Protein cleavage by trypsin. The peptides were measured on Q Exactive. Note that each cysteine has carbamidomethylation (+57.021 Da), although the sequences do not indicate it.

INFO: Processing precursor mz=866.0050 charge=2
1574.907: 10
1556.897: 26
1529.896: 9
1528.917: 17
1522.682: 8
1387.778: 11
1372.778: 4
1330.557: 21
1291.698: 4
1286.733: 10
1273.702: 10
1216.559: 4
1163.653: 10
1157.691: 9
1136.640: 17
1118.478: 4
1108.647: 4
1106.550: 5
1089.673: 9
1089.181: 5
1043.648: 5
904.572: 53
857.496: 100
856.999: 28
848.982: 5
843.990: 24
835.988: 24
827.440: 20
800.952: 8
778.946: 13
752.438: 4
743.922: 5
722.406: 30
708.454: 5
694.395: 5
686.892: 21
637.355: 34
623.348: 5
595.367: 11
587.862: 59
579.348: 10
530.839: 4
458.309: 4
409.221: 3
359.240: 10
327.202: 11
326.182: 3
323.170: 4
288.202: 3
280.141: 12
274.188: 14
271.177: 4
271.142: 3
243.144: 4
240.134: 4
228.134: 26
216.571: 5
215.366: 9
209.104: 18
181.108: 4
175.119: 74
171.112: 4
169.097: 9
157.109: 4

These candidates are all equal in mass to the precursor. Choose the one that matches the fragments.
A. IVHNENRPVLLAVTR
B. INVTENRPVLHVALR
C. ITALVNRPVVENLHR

B fits best.

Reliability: 99%
Annotated peaks:
857.496	parent-NH3++
175.119	y1
587.862	y10++
904.572	y8
637.355	b11++
722.406	b13++
856.999	parent-H2O++
1556.897	b14
228.134	b2
686.892	b12++
827.440	b7
1136.640	b10
778.946	b14++
327.202	b3
1387.778	y12-NH3
595.367	y5
579.348	y10-NH3++
1273.702	b11
359.240	y3
1286.733	y11-NH3
1157.691	y10-NH3
800.952	y14-NH3++
1043.648	y9-NH3
694.395	y12-NH3++
708.454	y6
743.922	y13-NH3++
458.309	y4
171.112	VA internal
157.109	y1-H2O
752.438	y13++
1372.778	b12
530.839	y9++
271.177	y2-NH3
1108.647	a10
288.202	y2